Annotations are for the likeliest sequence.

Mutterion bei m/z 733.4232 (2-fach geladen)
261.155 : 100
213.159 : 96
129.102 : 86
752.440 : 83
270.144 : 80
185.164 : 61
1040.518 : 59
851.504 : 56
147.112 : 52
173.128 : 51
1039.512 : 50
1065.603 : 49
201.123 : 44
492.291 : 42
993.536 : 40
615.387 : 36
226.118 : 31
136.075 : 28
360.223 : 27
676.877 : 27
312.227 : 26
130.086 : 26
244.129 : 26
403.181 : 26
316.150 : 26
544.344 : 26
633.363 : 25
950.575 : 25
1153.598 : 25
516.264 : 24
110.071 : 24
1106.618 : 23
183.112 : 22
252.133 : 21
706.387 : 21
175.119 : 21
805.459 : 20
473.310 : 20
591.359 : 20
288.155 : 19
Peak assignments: 110.07 (immonium H), 129.10 (y1-H2O+), 130.09 (y1-NH3+), 147.11 (y1+), 173.13 (a2+), 183.11 (b2-H2O+), 185.16 (int. LV-CO), 201.12 (b2+), 213.16 (int. LV), 244.13 (y2-NH3+), 261.16 (y2+), 270.14 (b3-H2O+), 288.16 (b3+), 316.15 (int. SLD), 360.22 (y3+), 403.18 (int. SSLD), 473.31 (y4+), 516.26 (b5+), 544.34 (y5+), 615.39 (y6+), 633.36 (y12++), 676.88 (y13++), 752.44 (y7+), 851.50 (y8+), 950.58 (y9+), 993.54 (b10+), 1065.60 (y10+), 1106.62 (b11+)
Peptide matches:
1. LSSLDVVHAALVNK	very high
Formula: C65H112N18O20
Theoretical neutral mass: 1464.8300 Da
Share of listed intensity explained: 77%
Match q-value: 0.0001
Order not shown by the fragments: none

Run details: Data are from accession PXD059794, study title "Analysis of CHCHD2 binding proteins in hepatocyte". Sample species: Mus musculus. Sample conditions: material: primary hepatocytes; genotype: overexpression of human CHCHD2 (adenovirus); extract: co-immunoprecipitation eluate. Proteolysis was carried out with trypsin. Recorded on Q Exactive HF.